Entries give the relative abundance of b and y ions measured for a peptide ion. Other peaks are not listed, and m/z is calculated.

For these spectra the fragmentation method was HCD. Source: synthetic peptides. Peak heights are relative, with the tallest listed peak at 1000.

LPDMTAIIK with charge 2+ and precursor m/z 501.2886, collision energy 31
147.113|109 = y1
211.144|46 = b2
260.197|84 = y2
326.171|20 = b3
373.281|27 = y3
444.318|37 = y4
444.747|1000 = y8(2+)
457.212|3 = b4
545.366|80 = y5
558.259|3 = b5
629.296|150 = b6
676.406|168 = y6
742.380|50 = b7
791.433|416 = y7
888.486|278 = y8

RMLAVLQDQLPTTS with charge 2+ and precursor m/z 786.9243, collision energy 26
207.098|85 = y2
288.149|8 = b2
308.145|15 = y3
401.233|25 = b3
405.198|921 = y4
406.744|15 = b7(2+)
464.258|22 = b8(2+)
472.270|37 = b4
518.282|72 = y5
528.287|76 = b9(2+)
571.338|164 = b5
584.829|128 = b10(2+)
633.355|28 = b11(2+)
646.341|18 = y6
683.879|17 = b12(2+)
684.423|101 = b6
761.368|12 = y7
812.481|96 = b7
889.426|16 = y8
927.508|53 = b8
1002.510|23 = y9
1055.567|145 = b9
1168.651|1000 = b10
1366.751|30 = b12

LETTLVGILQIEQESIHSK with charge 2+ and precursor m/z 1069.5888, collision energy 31
234.145|66 = y2
243.134|303 = b2
344.182|116 = b3
371.204|335 = y3
445.229|189 = b4
484.288|132 = y4
558.313|292 = b5
571.320|233 = y5
657.382|39 = b6
700.362|126 = y6
714.403|156 = b7
827.487|64 = b8
828.421|161 = y7
957.464|344 = y8
1070.548|830 = y9
1198.606|349 = y10
1311.690|585 = y11
1424.774|150 = y12
1481.796|1000 = y13
1580.864|320 = y14

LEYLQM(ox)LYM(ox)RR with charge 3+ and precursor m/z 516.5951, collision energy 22
243.134|211 = b2
406.197|19 = b3
451.223|13 = y6(2+)
515.252|69 = y7(2+)
571.794|105 = y8(2+)
653.326|1000 = y9(2+)
717.847|286 = y10(2+)

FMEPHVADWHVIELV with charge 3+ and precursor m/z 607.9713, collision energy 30
118.086|682 = y1
231.170|229 = y2
279.116|164 = b2
625.774|665 = b10(2+)
675.308|630 = b11(2+)
731.850|225 = b12(2+)
741.339|89 = b6
796.372|1000 = b13(2+)
927.403|121 = b8
1113.482|80 = b9